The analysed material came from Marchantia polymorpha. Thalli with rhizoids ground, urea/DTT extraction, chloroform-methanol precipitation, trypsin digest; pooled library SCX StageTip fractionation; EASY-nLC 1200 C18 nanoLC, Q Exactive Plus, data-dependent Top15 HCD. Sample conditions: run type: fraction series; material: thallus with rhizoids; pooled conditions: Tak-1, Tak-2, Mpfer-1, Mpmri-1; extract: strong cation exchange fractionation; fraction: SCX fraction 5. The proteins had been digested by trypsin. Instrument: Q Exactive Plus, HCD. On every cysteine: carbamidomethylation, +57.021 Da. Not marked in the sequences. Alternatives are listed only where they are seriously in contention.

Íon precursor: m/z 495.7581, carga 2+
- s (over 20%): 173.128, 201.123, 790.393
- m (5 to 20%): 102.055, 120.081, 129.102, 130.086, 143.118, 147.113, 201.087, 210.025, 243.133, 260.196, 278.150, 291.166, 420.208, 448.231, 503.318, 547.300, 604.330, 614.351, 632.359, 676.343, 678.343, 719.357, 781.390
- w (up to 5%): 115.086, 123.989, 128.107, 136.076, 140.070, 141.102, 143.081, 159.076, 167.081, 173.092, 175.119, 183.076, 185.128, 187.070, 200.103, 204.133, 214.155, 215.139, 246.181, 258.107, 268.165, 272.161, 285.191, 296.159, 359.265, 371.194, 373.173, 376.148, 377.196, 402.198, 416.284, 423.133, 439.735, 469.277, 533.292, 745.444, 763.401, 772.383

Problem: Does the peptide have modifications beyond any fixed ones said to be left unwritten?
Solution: No, there is none to report.

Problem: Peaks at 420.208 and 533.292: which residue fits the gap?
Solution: The two peaks differ by 113.084; this matches leucine or isoleucine (L/I), residue mass 113.084.

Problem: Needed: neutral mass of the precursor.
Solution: Result 989.502 Da; calc: (m/z − 1.00728) × 2.

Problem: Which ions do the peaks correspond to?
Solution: 173.13 is a2, 790.39 is y8, 201.12 is b2, 719.36 is y7, 147.11 is y1, 291.17 is y3, 604.33 is y6, 129.10 is y1-H2O, 420.21 is y4, 130.09 is y1-NH3, 102.06 is imm E, 243.13 is int IE, 533.29 is y5, 258.11 is int ADA, 204.13 is y2, 185.13 is int LA, 215.14 is int IE-CO, 402.20 is y4-H2O, 272.16 is b3, 187.07 is int AD, 772.38 is y8-H2O, 371.19 is int LADA, 159.08 is int AD-CO

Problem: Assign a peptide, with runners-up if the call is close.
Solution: SLADAIESGK (near certain, 99%)

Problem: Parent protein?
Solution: Uncharacterized protein (AXG93_3776s1050, A0A176VWS5), residues 466 to 475 (other genes whose proteins hold it: 1).

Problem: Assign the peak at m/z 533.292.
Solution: Ion y5 is the peak at m/z 533.292: the last 5 residues (IESGK), charge 1+.

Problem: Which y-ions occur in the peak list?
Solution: y1, y2, y3, y4, y5, y6, y7 and y8.

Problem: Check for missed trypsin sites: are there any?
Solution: Zero missed sites.